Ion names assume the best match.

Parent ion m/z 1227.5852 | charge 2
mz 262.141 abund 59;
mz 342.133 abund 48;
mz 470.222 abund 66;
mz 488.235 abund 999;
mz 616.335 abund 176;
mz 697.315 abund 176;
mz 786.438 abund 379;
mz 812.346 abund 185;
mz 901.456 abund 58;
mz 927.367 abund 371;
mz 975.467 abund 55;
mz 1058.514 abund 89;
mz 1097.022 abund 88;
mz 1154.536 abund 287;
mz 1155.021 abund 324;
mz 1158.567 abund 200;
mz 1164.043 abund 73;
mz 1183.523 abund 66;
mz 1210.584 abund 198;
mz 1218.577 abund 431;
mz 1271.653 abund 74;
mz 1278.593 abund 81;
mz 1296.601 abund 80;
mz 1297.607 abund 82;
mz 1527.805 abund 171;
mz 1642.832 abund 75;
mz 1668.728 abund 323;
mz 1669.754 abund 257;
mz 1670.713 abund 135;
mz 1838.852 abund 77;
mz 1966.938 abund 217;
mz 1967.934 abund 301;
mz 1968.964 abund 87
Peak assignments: 262.141 [y2 +DK], 488.235 [y4 +PE], 616.335 [y5 +K], 786.438 [y7 +GI], 901.456 [y8 +D], 1158.567 [y10 +EQ], 1271.653 [y11 +I], 1527.805 [y13 +QK], 1642.832 [y14 +D], 697.315 [b6], 812.346 [b7 +D], 927.367 [b8 +D], 1183.523 [b10 +QK], 1296.601 [b11 +I], 1668.728 [b14 +EQD], 1838.852 [b16 +GI], 1966.938 [b17 +K], 1097.022 [b19^2 +PE], 1154.536 [b20^2 +D], 470.222 [y4-H2O], 1278.593 [b11-H2O], 975.467 [b17-NH3^2], 1218.577 [parent-H2O^2], 342.133 [PED internal], 1297.607 [b11+i], 1967.934 [b17+i]
Potential peptides:
1) (pyro)-QVEKNDDDQKIEQDGIKPEDK (confident)
Modifications: cyclisation to pyroglutamate on the N-terminus
Formula: C102H164N28O42
Calculated monoisotopic mass: 2453.1558 Da
Explained intensity: 82%
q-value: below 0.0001
Precursor neutral mass: 2453.156 Da

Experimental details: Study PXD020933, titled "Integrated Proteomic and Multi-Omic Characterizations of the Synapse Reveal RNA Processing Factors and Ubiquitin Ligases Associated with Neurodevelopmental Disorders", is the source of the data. The study's record names Homo sapiens and Mus musculus. Sample details: strain: hiPSC-derived induced neurons; material: induced neurons; time: 3 weeks; extract: postsynaptic density fraction. Digestion of the proteins employed trypsin. Setup: Q Exactive, HCD.